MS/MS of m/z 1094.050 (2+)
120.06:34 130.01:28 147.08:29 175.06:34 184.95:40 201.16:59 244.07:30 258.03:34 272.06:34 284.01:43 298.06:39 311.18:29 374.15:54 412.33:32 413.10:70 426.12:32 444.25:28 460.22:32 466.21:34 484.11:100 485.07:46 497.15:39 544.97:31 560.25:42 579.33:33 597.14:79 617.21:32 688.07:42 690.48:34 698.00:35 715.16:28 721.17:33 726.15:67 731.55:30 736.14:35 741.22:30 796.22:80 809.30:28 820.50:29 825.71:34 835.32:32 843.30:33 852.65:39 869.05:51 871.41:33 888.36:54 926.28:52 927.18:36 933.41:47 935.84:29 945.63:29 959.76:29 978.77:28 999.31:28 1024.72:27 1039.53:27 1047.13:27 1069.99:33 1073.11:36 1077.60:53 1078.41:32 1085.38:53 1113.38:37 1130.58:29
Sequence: (-17.03)-QTAEALEAEAIEIFKEQQR (99%)
Modifications: cyclisation to pyroglutamate on the N-terminus
Elemental formula: C95H151N25O34
Source protein: Glucosidase 2 subunit beta (GCS2beta, Q9VJD1)
Position in protein: 195-213
Observed mass: 2186.085 Da
Residues whose order the peaks leave open: Q1-A3, A8-E9, A10-I11, E12-I13, F14-K15, E16-Q18
Annotation:
484.11,b5
597.14,b6
413.10,b4
726.15,b7
1077.60,y8
926.28,b9
284.01,b3
560.25,y4
184.95,a2
852.65,y14^2+
927.18,b9 13C
175.06,y1
120.06,immonium F
835.32,y6
1078.41,y8 13C
731.55,y12^2+

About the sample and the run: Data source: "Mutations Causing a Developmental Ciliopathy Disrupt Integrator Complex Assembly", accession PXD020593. Organisms in this study: Drosophila melanogaster and Homo sapiens. Conditions of this sample: strain: S2. Proteolytic enzyme: trypsin. Recorded on Orbitrap Fusion. The fragment scans are low resolution (about ±0.5 m/z).